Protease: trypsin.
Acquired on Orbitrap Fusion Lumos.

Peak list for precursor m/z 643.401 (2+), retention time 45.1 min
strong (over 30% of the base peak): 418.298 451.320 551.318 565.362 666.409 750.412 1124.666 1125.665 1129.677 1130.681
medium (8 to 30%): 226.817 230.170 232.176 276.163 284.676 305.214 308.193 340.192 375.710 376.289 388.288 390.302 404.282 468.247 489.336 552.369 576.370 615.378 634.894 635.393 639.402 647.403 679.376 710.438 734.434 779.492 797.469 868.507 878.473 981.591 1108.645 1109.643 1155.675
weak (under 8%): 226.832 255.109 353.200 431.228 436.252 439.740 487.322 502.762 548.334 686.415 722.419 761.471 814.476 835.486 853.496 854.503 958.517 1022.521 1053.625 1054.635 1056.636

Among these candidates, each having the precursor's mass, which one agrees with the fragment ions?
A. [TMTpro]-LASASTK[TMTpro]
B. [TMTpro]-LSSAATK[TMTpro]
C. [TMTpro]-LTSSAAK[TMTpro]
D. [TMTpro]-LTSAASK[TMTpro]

A

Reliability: firm, 99%
Annotated peaks: 305.214 intact tag | 390.302 a1 | 418.298 b1 | 451.320 y1 | 489.336 b2 | 552.369 y2 | 576.370 b3 | 634.894 precursor-NH3(2+) | 635.393 precursor-NH3(2+) M+1 | 639.402 y3 | 647.403 b4 | 710.438 y4 | 734.434 b5 | 797.469 y5 | 835.486 b6 | 868.507 y6
Apparently also in the isolation window: [TMTpro]-VM[Oxidation]QAQGSQLTNK[TMTpro], charge 3, m/z 643.70; its peaks: 551.318 b2 | 565.362 y2 | 666.409 y3 | 679.376 b3 | 750.412 b4 | 779.492 y4 | 878.473 b5 | 1022.521 b7